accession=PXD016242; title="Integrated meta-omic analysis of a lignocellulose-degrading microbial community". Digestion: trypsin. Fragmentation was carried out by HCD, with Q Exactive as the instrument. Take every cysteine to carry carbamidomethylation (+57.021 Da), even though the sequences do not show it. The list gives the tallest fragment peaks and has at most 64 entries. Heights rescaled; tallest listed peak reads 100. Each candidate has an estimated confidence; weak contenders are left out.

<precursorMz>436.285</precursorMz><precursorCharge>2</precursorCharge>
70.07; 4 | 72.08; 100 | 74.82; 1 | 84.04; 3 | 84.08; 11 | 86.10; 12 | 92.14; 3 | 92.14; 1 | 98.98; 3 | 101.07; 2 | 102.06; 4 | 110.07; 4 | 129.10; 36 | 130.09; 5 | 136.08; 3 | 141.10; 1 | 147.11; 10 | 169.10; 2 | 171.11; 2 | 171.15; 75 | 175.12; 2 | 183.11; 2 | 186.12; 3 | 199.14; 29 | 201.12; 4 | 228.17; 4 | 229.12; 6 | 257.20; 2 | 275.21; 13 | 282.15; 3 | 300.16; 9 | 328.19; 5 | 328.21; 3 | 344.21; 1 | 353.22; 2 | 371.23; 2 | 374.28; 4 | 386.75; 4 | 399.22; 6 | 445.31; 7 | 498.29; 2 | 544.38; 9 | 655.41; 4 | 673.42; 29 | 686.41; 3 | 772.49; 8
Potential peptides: {"VVEVAVKK": "very high, 99%"}
Modifications: none; Formula: C40H74N10O11; Monoisotopic mass: 870.5539 Da; Precursor neutral mass: 870.555 Da
Annotated peaks: 72.08 is immonium V, 84.04 is immonium E-H2O, 84.08 is immonium K-NH3, 102.06 is immonium E, 129.10 is y1-H2O, 130.09 is y1-NH3, 147.11 is y1, 171.11 is int. VA, 171.15 is a2, 199.14 is b2, 201.12 is int. VE-CO, 228.17 is int. VK, 229.12 is int. VE, 257.20 is y2-H2O, 275.21 is y2, 282.15 is int. EVA-H2O, 300.16 is int. EVA, 328.19 is b3, 328.21 is y6-H2O++, 374.28 is y3, 386.75 is y7++, 399.22 is int. VEVA, 445.31 is y4, 498.29 is b5, 544.38 is y5, 655.41 is y6-H2O, 673.42 is y6, 772.49 is y7